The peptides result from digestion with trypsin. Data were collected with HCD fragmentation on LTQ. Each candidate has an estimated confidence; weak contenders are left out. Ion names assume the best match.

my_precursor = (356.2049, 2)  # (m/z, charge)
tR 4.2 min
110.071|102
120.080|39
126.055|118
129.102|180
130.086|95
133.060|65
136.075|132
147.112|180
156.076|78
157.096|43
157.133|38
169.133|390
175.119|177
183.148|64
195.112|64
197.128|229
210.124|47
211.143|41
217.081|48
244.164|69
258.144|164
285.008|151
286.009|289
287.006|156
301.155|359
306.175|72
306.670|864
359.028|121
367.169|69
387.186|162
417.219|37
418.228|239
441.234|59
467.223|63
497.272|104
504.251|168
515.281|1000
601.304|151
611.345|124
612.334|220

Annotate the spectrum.
129.10 → y(1)-H2O
130.09 → y(1)-NH3
147.11 → y(1)
169.13 → a(2)
195.11 → internal PP
197.13 → b(2)
258.14 → y(5)++
306.67 → y(6)++
418.23 → y(4)
497.27 → y(5)-H2O
515.28 → y(5)
612.33 → y(6)

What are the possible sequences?
  VPPPSSK	0.95

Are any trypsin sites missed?
No.

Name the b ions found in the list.
b2.